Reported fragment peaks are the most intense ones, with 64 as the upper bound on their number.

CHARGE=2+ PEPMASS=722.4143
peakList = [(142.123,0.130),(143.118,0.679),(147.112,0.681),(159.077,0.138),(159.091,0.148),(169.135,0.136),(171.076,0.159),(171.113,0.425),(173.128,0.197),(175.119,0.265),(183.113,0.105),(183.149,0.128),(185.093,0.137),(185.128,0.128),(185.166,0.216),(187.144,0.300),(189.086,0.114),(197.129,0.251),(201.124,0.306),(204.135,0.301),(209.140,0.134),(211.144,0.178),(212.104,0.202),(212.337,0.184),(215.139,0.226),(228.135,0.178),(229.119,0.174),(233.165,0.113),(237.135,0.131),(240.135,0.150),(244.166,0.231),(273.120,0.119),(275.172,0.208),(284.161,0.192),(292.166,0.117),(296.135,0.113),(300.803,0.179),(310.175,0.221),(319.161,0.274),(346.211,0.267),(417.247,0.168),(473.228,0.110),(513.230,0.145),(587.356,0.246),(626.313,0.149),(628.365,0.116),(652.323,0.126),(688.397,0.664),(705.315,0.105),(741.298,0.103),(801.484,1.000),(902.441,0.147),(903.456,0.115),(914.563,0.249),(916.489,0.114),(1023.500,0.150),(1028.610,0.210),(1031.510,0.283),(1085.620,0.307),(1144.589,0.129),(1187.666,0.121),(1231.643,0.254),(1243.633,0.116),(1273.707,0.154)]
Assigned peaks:
ion	m/z
y1	147.112
y3	275.172
y4	346.211
y5	417.247
y7	587.356
y8	688.397
y9	801.484
y10	914.563
y11	1028.610
y12	1085.620
y14	1273.707
b2	171.113
y2-NH3	201.124
y14-H2O++	628.365
b3-H2O	240.135
b6-NH3	513.230
b7-NH3	626.313
a2	143.118
internal TG	159.077
internal ST-H2O	171.076
internal LA	185.128
internal IT-CO	187.144
internal ST	189.086
internal IT-H2O	197.129
internal IT	215.139
internal NI	228.135
internal TGN	273.120
Peptide: GISTGNIITGLAAGAK
Assignment confidence: confident
Elemental formula: C62H110N18O21
Monoisotopic mass: 1442.8093 Da
Error: +3.3 ppm
Intensity explained: 56%
Bond coverage: 11 of 15
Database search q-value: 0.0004
Source protein: Carbamoyl-phosphate synthase [ammonia], mitochondrial (Cps1, P07756)
Location: 292-307
Neutral mass: 1442.814 Da
Cleavage: one end was not made by the enzyme

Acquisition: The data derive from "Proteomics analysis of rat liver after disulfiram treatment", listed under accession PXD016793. The material is from Rattus norvegicus. Conditions of this sample: strain: Sprague-Dawley; material: liver; treatment: none (standard diet alone); dose: 0 mg/kg body weight; medium: standard diet; time: 12 weeks. The proteins had been digested by trypsin. Fragmentation by HCD; spectra measured on Q Exactive.